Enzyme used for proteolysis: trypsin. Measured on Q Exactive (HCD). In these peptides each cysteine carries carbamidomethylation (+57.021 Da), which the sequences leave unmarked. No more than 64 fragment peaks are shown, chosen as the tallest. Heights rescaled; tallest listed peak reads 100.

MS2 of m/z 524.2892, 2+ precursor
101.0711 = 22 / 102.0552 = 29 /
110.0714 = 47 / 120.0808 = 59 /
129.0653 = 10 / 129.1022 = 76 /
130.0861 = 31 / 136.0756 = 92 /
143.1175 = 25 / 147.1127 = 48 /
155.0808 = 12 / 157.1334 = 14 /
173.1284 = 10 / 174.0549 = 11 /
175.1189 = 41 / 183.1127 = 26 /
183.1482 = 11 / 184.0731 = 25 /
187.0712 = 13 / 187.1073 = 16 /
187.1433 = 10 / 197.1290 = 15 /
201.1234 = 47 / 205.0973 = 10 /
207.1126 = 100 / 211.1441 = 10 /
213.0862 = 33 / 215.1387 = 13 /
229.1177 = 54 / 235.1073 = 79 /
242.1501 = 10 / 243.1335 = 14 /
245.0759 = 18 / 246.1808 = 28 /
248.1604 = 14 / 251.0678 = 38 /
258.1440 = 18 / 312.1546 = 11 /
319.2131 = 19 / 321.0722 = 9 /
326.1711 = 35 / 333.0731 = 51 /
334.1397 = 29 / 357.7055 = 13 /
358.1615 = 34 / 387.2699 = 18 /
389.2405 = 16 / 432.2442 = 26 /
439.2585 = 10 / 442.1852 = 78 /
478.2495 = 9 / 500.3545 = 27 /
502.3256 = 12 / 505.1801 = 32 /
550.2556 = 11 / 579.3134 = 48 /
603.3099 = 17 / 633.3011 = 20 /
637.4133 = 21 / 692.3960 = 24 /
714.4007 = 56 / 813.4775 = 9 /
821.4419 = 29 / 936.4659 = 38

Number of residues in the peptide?
9 amino acid residues.

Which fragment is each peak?
Imm-E: 102.06
y1-H2O: 129.10
y1-NH3: 130.09
Imm-Y: 136.08
y1: 147.11
a2: 207.11
b2: 235.11
y2-H2O: 258.14
VPD internal: 312.15
PDI internal: 326.17
y6 2+: 357.71
y3: 389.24
PDIL internal: 439.26
y4: 502.33
y6: 714.40
y7: 813.48

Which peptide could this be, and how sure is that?
AYVPDILEK [99%]